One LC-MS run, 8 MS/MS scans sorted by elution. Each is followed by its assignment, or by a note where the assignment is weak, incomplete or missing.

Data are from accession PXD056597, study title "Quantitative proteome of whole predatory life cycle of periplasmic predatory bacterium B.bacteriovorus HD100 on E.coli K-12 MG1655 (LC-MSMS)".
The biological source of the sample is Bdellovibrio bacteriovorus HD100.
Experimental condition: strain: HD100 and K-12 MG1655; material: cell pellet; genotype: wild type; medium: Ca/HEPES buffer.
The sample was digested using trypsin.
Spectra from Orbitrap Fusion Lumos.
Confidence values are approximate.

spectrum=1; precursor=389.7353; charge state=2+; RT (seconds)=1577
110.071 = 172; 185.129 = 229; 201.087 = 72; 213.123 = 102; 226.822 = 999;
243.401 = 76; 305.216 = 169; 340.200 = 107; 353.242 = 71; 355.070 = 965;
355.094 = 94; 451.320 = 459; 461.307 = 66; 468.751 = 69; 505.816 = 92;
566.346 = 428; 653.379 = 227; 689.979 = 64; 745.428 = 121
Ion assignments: no ion series assigned
Proposed sequence: none found

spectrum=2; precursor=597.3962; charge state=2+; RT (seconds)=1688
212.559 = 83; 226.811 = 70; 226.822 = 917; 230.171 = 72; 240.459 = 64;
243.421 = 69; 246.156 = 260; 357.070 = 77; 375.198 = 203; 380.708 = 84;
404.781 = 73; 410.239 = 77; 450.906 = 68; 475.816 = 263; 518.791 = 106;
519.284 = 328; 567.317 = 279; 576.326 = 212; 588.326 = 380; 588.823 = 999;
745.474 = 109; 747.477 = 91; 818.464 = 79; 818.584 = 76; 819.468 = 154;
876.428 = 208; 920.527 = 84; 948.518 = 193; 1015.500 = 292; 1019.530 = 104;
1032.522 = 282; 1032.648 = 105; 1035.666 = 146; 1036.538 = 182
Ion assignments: no ion series assigned
Proposed sequence: none found

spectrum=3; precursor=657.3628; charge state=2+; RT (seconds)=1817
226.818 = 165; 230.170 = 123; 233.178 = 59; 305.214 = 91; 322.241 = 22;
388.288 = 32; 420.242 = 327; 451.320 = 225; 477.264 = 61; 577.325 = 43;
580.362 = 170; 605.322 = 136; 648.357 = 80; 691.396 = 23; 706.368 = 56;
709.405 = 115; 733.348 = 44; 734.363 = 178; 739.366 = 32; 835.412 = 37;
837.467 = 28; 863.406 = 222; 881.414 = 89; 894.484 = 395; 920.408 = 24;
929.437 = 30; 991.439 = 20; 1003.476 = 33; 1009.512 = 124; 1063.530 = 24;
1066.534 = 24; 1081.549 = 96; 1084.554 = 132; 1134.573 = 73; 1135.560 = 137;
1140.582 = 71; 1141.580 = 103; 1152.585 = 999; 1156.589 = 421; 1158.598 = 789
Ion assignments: no ion series assigned
Proposed sequence: unidentified

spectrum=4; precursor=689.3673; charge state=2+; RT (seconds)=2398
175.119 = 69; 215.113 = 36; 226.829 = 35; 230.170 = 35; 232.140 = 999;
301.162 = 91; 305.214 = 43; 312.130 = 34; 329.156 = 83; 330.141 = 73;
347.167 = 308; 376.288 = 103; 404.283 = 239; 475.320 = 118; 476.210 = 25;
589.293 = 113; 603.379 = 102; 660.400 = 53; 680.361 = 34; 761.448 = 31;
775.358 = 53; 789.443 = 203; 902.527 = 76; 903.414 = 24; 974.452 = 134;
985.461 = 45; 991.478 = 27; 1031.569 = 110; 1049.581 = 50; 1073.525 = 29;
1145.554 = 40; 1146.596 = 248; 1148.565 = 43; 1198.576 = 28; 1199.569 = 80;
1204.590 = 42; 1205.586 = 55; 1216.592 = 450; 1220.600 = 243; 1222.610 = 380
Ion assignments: y1 175.119, y5 589.293, y7 775.358, b3 603.379, b5 789.443, a5 761.448, parent-18^2+ 680.361, whole tag 305.214
Proposed sequence: [TMTpro]-QGLDASETPR
Certainty: long shot

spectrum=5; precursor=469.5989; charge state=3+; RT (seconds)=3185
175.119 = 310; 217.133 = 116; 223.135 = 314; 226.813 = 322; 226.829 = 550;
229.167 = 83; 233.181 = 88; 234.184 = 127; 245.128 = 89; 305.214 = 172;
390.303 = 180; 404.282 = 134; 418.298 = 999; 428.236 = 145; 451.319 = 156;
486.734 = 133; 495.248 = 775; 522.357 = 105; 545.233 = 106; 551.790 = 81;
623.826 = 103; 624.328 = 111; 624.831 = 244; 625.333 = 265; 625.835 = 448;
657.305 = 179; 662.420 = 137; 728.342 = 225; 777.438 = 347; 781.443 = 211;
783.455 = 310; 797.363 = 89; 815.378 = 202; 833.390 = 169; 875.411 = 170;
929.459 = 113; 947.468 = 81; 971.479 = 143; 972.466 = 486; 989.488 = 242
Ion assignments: y1 175.119, y3^2+ 223.135, y8 989.488, y8^2+ 495.248, b1 418.298, b3 662.420, y3-17 428.236, y5-17 657.305, y6-17 728.342, y7-17 875.411, y8-18 971.479, y8-17 972.466, y8-17^2+ 486.734, a1 390.303, internal-PF-28 217.133, internal-PF 245.128, internal-PFAND 545.233, whole tag 305.214
Proposed sequence: [TMTpro]-LPFANDNRR
Certainty: likely

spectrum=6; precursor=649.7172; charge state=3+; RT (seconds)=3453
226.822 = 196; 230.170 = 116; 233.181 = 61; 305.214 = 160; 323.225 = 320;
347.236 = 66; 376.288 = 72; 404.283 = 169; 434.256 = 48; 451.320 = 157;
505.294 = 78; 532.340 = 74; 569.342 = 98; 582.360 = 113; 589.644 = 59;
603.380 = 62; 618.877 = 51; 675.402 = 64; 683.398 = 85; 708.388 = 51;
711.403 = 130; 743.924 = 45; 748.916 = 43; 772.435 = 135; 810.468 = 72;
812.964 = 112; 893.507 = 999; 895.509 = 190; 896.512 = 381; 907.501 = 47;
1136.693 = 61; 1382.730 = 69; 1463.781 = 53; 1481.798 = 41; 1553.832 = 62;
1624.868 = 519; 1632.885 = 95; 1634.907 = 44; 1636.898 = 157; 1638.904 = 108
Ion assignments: y1 451.320, y2 582.360, y3 711.403, b1 434.256, b5^2+ 618.877, b6^2+ 683.398, b7^2+ 748.916, whole tag 305.214
Proposed sequence: [TMTpro]-EK[TMTpro]ELQEMK[TMTpro]
Certainty: likely

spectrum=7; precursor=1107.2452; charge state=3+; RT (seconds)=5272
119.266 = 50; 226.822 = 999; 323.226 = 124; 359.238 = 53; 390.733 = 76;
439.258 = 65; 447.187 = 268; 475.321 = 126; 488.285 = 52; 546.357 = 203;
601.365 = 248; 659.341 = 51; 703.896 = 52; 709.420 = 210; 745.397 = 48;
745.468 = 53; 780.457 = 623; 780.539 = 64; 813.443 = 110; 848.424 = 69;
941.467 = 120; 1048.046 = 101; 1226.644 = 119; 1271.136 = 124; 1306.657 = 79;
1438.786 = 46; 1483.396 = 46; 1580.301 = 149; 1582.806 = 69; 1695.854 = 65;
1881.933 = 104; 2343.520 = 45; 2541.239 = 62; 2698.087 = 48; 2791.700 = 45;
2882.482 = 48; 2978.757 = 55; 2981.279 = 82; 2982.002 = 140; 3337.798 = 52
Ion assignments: no ion series assigned
Proposed sequence: no peptide assigned

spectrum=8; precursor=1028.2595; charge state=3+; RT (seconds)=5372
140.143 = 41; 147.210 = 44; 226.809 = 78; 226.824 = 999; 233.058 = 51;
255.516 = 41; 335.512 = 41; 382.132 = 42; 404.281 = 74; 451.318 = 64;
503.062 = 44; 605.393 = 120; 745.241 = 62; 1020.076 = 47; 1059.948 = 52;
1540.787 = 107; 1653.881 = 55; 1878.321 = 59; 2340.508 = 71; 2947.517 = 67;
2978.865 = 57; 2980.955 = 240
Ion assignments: no ion series assigned
Proposed sequence: no reliable match